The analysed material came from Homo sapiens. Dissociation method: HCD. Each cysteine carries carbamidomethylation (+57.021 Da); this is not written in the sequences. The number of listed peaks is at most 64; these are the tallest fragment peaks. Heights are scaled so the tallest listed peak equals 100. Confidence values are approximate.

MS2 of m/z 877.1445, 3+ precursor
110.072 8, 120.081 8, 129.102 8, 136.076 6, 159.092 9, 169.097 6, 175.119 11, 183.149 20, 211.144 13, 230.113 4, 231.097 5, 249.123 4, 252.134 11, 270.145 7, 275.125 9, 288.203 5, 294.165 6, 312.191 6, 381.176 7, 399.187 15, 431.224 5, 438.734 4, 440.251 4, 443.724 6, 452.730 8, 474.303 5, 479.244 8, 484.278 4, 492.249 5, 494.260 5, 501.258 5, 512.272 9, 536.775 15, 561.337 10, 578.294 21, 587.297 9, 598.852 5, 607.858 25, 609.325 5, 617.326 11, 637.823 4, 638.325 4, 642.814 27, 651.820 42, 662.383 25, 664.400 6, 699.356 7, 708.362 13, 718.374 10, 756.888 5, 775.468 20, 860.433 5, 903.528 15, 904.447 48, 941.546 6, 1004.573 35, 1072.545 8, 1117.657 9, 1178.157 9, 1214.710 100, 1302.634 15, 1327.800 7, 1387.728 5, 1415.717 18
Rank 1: RHHSVTWPATELPITQLTSSIVR - 99%
Theoretical neutral mass: 2628.4136 Da | Error: -0.7 ppm | Observed mass: 2628.412 Da
Interpreted peaks:
- 175.119: y1
- 474.303: y4
- 561.337: y5
- 662.383: y6
- 775.468: y7
- 903.528: y8
- 1004.573: y9
- 1117.657: y10
- 1214.710: y11
- 607.858: y11 2+
- 1327.800: y12
- 664.400: y12 2+
- 294.165: b2
- 431.224: b3
- 617.326: b5
- 718.374: b6
- 904.447: b7
- 452.730: b7 2+
- 501.258: b8 2+
- 1072.545: b9
- 536.775: b9 2+
- 587.297: b10 2+
- 1302.634: b11
- 651.820: b11 2+
- 1415.717: b12
- 708.362: b12 2+
- 756.888: b13 2+
- 598.852: y11-H2O 2+
- 443.724: b7-H2O 2+
- 492.249: b8-H2O 2+
- 578.294: b10-H2O 2+
- 642.814: b11-H2O 2+
- 699.356: b12-H2O 2+
- 1387.728: a12
- 169.097: int. PA
- 183.149: int. LP-CO
- 211.144: int. LP
- 230.113: int. TQ
- 231.097: int. TE
- 252.134: int. PAT-H2O
- 270.145: int. PAT
- 275.125: int. HH
- 312.191: int. PIT
- 399.187: int. PATE
- 440.251: int. PITQ
- 512.272: int. PATEL
- 609.325: int. PATELP
- 110.072: H immonium
- 159.092: W immonium